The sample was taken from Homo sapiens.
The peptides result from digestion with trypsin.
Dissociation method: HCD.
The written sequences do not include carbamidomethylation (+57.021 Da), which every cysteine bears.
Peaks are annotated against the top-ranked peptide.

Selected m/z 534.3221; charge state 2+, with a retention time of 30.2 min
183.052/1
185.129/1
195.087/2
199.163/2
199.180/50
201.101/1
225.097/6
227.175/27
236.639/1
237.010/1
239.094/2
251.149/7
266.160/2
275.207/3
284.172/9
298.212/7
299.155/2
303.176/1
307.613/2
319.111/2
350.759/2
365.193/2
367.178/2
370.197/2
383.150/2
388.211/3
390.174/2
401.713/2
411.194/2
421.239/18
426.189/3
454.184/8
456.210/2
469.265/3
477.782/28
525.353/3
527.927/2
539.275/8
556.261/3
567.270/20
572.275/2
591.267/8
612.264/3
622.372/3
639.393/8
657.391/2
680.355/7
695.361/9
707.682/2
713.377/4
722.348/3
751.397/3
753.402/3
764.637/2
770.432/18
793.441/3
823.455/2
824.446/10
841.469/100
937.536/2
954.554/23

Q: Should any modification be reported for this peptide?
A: No.

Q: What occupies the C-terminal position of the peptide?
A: The residue is lysine (K).

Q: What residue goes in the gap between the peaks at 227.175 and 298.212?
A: The gap comes to 71.037. The residue that fits is alanine (A), residue mass 71.037.

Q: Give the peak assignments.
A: 275.207 y2 +KK | 525.353 y4 +HL | 639.393 y5 +N | 770.432 y6 +M | 841.469 y7 +A | 421.239 y7²⁺ | 954.554 y8 +L | 477.782 y8²⁺ | 227.175 b2 +IL | 298.212 b3 +A | 680.355 b6 +MNH | 793.441 b7 +L | 622.372 y5-NH3 | 753.402 y6-NH3 | 824.446 y7-NH3 | 937.536 y8-NH3 | 469.265 y8-NH3²⁺ | 199.180 a2 | 185.129 int. LA | 251.149 int. HL | 365.193 int. NHL | 383.150 int. MNH | 454.184 int. AMNH

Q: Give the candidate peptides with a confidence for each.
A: ILAMNHLKK
Conf.: 0.90

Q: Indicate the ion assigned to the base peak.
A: m/z 841.469 corresponds to y7, i.e. the last 7 residues (AMNHLKK), charge 1+.

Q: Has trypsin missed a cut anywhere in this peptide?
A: 1, on the C-terminal side of K8.